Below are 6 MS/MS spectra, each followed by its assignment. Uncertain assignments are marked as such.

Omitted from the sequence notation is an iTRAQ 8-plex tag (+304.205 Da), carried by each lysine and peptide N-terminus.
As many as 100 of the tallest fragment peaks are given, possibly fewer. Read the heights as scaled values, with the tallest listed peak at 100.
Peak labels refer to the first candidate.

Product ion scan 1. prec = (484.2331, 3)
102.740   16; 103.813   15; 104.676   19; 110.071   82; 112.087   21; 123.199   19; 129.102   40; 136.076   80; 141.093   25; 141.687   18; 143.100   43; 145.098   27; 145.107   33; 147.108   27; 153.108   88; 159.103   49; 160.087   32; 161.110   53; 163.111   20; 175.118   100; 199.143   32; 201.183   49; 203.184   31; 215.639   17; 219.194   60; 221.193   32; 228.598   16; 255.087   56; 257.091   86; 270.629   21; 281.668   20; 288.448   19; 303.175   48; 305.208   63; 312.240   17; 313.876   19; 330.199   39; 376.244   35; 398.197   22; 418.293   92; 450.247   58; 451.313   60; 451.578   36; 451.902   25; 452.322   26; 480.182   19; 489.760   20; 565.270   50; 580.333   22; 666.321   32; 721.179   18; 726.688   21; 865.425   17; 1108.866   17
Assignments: y1 +R (175.118), y3 +AG (303.175), y4 +F (450.247), y5 +D (565.270), y6 +T (666.321), b1 +I (418.293), parent-H3PO4^3 (451.578), Imm-R-NH3 (112.087)
Proposed sequence: IAS(ph)ETDFAGR (0.95)
PTMs: phosphorylation on S3; Formula: C52[13C]7H96N16[15N]O23P; Bond coverage: 6 of 9; Source protein: Elongation factor Ts, mitochondrial (PTTT1_LOCUS1977, A0A8J9X060); Position in protein: 74-83; Organism: Phaeodactylum tricornutum; Observed mass: 1449.677 Da; Order not shown by the fragments: A2-E4, A8-G9

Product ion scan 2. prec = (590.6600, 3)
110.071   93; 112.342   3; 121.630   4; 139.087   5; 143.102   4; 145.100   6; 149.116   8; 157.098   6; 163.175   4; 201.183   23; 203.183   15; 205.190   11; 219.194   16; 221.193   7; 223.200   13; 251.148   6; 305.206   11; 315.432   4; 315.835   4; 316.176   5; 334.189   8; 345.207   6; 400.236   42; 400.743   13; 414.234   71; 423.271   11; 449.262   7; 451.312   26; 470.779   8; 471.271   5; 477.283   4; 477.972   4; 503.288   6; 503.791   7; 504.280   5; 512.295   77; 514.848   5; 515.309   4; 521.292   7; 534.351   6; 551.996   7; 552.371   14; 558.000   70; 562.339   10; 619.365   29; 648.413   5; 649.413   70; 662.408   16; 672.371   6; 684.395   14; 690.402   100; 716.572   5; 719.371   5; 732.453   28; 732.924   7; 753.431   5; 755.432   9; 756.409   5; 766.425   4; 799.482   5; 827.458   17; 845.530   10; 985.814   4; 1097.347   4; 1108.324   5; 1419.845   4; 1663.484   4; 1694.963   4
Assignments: y1 +K (451.312), y3 +PT (649.413), b2 +SG (449.262), b3 +I (562.339), b4 +G (619.365), b5 +A (690.402), b6 +H (827.458), b6^2 (414.234), b7^2 +L (470.779), y4-H3PO4 (732.453), y5-H3PO4 (845.530), y5-H3PO4^2 (423.271), b8-H3PO4^2 (512.295), a3 (534.351), a5 (662.408), parent-H3PO4^3 (558.000), int(HL) (251.148), Imm-H (110.071)
Proposed sequence: SGIGAHLT(ph)PTK (0.99)
PTMs: phosphorylation on T8; Formula: C61[13C]14H129N20[15N]2O24P; Bond coverage: 8 of 10; Source protein: Uncharacterized protein (PHATRDRAFT_39877, B7G9V5); Position in protein: 136-146; Organism: Phaeodactylum tricornutum; Observed mass: 1768.958 Da; Order not shown by the fragments: S1-G2, P9-T10

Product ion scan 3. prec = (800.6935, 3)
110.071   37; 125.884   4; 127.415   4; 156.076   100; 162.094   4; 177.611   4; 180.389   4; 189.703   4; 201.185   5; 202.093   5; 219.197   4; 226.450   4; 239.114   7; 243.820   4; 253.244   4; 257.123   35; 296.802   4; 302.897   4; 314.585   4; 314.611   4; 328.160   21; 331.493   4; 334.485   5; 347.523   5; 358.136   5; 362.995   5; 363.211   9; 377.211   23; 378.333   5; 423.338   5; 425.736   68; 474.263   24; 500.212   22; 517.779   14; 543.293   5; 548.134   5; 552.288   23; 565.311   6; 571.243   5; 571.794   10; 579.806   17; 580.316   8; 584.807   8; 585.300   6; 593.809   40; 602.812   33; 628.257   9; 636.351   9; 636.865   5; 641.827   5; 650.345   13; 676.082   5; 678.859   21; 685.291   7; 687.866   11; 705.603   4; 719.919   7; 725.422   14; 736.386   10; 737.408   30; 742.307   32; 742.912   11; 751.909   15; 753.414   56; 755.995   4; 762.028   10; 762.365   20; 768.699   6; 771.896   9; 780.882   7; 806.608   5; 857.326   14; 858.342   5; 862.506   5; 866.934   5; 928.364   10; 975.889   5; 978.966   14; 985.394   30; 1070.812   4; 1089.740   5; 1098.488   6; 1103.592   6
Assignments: y1 +H (156.076), y2 +T (257.123), y3 +A (328.160), y5 +GD (500.212), y6 +A (571.243), y8 +GG (685.291), y9 +G (742.307), y10 +D (857.326), y11 +A (928.364), y12 +G (985.394), b3 +RYE (753.414), b3^2 (377.211), b4^2 +P (425.736), b5^2 +P (474.263), b6^2 +S (517.779), y2-H2O (239.114), b3-NH3 (736.386), b7-H3PO4^2 (552.288), b8-H3PO4^2 (602.812), b10-H3PO4^2 (687.866), a3 (725.422), Imm-H (110.071)
Proposed sequence: RYEPPSS(ph)TLGADGGGAGDATH (0.90) / RYEPPSST(ph)LGADGGGAGDATH (0.05)
The fragments leave the site open.
PTMs: phosphorylation on S7; Formula: C90[13C]7H151N29[15N]O39P; Bond coverage: 14 of 20; Source protein: Uncharacterized protein (PHATRDRAFT_47815, B7G506); Position in protein: 520-540; Organism: Phaeodactylum tricornutum; Observed mass: 2399.059 Da; Order not shown by the fragments: R1-E3, S7-L9, G17-D18

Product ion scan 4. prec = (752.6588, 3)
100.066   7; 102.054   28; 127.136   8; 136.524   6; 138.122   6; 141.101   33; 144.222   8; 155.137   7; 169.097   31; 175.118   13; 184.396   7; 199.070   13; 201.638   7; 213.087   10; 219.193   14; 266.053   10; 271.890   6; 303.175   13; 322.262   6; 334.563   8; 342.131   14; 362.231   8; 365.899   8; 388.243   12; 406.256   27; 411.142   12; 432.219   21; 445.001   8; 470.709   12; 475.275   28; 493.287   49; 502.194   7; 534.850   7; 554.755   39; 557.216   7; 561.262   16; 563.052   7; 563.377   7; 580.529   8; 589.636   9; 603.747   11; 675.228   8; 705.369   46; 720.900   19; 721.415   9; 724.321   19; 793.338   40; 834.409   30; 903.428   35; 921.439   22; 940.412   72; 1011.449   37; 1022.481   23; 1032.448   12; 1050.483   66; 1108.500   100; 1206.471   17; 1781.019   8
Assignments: y1 +R (175.118), y2 +Q (303.175), y3 +E (432.219), y4 +E (561.262), y5 +Y (724.321), y9 (1206.471), y9^2 (603.747), b1 +T (406.256), b2 +S (493.287), b4 +PD (705.369), b5 +E (834.409), b6 +S (921.439), b7 +E (1050.483), y6-H3PO4 (793.338), y7-H3PO4 (940.412), y7-H3PO4^2 (470.709), y8-H3PO4 (1011.449), y9-H3PO4 (1108.500), y9-H3PO4^2 (554.755), b2-H2O (475.275), b6-H2O (903.428), a7 (1022.481), int(PA-CO) (141.101), int(PA) (169.097), int(PD) (213.087), Imm-E (102.054)
Proposed sequence: TSPDESEPAFS(ph)YEEQR (0.99)
PTMs: phosphorylation on S11; Formula: C86[13C]7H139N23[15N]O39P; Bond coverage: 11 of 15; Source protein: Uncharacterized protein (PTTT1_LOCUS19872, A0A8J9S5A8); Position in protein: 16-31; Organism: Phaeodactylum tricornutum; Observed mass: 2254.955 Da; Order not shown by the fragments: P3-D4, P8-S11

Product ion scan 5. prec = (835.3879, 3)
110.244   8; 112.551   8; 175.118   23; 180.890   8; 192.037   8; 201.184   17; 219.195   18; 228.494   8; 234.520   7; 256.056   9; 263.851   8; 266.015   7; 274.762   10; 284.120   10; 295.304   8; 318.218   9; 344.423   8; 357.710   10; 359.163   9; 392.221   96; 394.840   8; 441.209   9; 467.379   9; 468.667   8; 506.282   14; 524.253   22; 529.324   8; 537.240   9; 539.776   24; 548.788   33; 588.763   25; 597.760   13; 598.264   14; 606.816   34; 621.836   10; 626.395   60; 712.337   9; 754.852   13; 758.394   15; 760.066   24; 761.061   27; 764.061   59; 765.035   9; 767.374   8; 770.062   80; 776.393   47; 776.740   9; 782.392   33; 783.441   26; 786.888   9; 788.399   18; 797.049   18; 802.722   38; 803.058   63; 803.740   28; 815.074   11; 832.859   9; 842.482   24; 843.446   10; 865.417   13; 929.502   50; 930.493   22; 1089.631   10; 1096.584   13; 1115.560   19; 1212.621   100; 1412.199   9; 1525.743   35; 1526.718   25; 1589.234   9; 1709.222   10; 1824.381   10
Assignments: y1 +R (175.118), y5 (626.395), y7 +SE (842.482), y8 +S (929.502), y10 +GE (1115.560), y11 +P (1212.621), y11^2 (606.816), y14 +PSE (1525.743), y14-NH3^2 (754.852), b4-H3PO4^2 (357.710), b5-H3PO4^2 (441.209), parent-H3PO4^3 (802.722), parent-H3PO4^3 13C (803.058)
Proposed sequence: SRPS(ph)S(ph)PSEPGESSEPLLQR (0.45) / S(ph)RPSS(ph)PSEPGESSEPLLQR (0.40)
The fragments leave the site open.
Source protein: THO complex subunit 2 (PHATRDRAFT_44632, B7FUR3); Position in protein: 1397-1415; Organism: Phaeodactylum tricornutum; Observed mass: 2503.142 Da

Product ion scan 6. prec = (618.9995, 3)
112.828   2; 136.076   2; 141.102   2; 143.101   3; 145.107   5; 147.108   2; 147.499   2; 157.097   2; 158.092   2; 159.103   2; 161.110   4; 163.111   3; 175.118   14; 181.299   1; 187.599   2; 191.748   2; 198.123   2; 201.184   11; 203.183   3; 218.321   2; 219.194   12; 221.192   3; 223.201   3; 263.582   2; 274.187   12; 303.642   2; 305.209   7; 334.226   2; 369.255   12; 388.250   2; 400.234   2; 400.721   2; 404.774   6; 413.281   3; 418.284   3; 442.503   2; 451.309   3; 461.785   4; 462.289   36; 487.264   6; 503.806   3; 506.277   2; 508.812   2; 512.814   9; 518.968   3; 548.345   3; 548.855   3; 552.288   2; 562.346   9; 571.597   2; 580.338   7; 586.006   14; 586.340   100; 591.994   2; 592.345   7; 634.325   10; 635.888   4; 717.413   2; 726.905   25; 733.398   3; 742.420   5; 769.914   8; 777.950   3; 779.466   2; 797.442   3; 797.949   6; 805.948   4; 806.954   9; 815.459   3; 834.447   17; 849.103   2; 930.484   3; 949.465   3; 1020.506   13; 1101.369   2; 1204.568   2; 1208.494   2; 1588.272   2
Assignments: y1 +R (175.118), y2 +V (274.187), b1^2 +K (369.255), b2^2 +A (404.774), b3^2 +D (462.289), b4^2 +T (512.814), b5^2 +V (562.346), b6^2 +F (635.888), y1-NH3 (158.092), y4-H3PO4 (400.234), y5-H3PO4 (487.264), y6-H3PO4 (634.325), y7-H3PO4 (733.398), y8-H3PO4 (834.447), y9-H3PO4 (949.465), y10-H3PO4 (1020.506), b4-H2O^2 (503.806), b9-H3PO4^2 (742.420), parent-H3PO4^3 (586.340), cleaved tag (305.209)
Proposed sequence: KADTVFSGS(ph)VR (0.80) / KADTVFS(ph)GSVR (0.20)
The fragments leave the site open.
Source protein: Uncharacterized protein (PTTT1_LOCUS46550, A0A8J9SDW6); Position in protein: 21-31; Organism: Phaeodactylum tricornutum; Observed mass: 1853.977 Da

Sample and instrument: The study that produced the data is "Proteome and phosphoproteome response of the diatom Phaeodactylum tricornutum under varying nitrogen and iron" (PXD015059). The sample material stems from Phaeodactylum tricornutum. enzyme=trypsin. Instrument = LTQ Orbitrap Velos.